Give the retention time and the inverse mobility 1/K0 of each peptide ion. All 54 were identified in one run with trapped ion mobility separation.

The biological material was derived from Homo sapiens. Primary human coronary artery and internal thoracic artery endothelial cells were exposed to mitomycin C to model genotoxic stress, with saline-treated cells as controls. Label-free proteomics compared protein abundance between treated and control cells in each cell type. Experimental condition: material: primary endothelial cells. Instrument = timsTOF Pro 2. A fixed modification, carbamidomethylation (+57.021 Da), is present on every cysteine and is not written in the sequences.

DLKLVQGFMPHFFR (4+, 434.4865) RT 56.0 min; 1/K0 = 0.795
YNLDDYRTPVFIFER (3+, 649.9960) RT 51.7 min; 1/K0 = 0.886
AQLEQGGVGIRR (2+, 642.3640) RT 11.8 min; 1/K0 = 0.961
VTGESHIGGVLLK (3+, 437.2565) RT 22.3 min; 1/K0 = 0.793
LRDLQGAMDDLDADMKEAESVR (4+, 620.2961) RT 46.8 min; 1/K0 = 0.897
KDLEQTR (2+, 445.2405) RT 2.9 min; 1/K0 = 0.772
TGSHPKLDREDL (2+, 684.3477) RT 10.6 min; 1/K0 = 0.961
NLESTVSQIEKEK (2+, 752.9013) RT 25.9 min; 1/K0 = 1.059
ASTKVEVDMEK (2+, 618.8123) RT 11.0 min; 1/K0 = 0.953
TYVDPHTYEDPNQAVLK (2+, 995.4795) RT 25.1 min; 1/K0 = 1.137
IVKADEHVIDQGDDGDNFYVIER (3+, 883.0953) RT 31.7 min; 1/K0 = 0.973
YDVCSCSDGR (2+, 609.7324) RT 8.5 min; 1/K0 = 0.892
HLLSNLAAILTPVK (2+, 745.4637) RT 56.0 min; 1/K0 = 1.049
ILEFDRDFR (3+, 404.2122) RT 30.1 min; 1/K0 = 0.737
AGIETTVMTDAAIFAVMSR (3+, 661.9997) RT 61.3 min; 1/K0 = 0.903
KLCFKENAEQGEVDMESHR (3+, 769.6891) RT 15.5 min; 1/K0 = 0.991
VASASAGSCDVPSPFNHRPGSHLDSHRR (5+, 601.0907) RT 14.2 min; 1/K0 = 0.879
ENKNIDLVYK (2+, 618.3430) RT 16.5 min; 1/K0 = 0.917
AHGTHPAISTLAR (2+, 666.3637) RT 10.4 min; 1/K0 = 0.974
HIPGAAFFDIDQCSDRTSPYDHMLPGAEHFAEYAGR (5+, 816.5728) RT 50.3 min; 1/K0 = 1.022
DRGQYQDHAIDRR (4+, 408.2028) RT 6.6 min; 1/K0 = 0.690
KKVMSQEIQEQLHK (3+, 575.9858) RT 11.5 min; 1/K0 = 0.851
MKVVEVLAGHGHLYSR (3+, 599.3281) RT 24.6 min; 1/K0 = 0.872
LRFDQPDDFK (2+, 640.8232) RT 23.1 min; 1/K0 = 0.943
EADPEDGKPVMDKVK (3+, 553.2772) RT 10.9 min; 1/K0 = 0.806
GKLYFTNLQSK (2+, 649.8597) RT 21.8 min; 1/K0 = 0.967
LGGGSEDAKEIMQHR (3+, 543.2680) RT 13.1 min; 1/K0 = 0.815
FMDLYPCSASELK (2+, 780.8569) RT 40.2 min; 1/K0 = 1.030
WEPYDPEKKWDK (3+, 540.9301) RT 20.2 min; 1/K0 = 0.754
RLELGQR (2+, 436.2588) RT 9.5 min; 1/K0 = 0.791
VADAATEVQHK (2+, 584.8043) RT 7.1 min; 1/K0 = 0.917
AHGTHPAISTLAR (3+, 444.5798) RT 10.4 min; 1/K0 = 0.833
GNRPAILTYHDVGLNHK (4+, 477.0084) RT 20.1 min; 1/K0 = 0.770
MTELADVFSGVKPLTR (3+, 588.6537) RT 49.0 min; 1/K0 = 0.905
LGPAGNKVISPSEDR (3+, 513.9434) RT 14.5 min; 1/K0 = 0.779
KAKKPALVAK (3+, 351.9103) RT 5.6 min; 1/K0 = 0.697
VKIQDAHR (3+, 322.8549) RT 6.0 min; 1/K0 = 0.661
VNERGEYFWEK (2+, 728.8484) RT 22.9 min; 1/K0 = 0.994
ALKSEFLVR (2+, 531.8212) RT 20.9 min; 1/K0 = 0.896
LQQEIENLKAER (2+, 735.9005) RT 15.6 min; 1/K0 = 1.007
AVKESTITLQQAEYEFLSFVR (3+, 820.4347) RT 61.4 min; 1/K0 = 1.029
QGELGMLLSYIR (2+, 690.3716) RT 59.1 min; 1/K0 = 0.985
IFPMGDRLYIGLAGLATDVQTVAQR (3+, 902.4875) RT 61.4 min; 1/K0 = 1.170
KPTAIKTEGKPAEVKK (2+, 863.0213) RT 6.1 min; 1/K0 = 1.107
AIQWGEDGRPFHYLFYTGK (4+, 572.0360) RT 47.0 min; 1/K0 = 0.879
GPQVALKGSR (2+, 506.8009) RT 8.6 min; 1/K0 = 0.871
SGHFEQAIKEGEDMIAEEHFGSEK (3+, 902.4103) RT 42.1 min; 1/K0 = 1.085
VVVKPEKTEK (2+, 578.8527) RT 6.1 min; 1/K0 = 0.936
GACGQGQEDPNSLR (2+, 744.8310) RT 8.8 min; 1/K0 = 0.974
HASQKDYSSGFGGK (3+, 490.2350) RT 7.3 min; 1/K0 = 0.822
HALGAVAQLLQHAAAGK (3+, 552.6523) RT 41.8 min; 1/K0 = 0.878
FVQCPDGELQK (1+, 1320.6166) RT 15.4 min; 1/K0 = 1.535
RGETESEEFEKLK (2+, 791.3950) RT 12.9 min; 1/K0 = 1.076
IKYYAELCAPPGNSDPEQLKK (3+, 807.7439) RT 24.7 min; 1/K0 = 0.951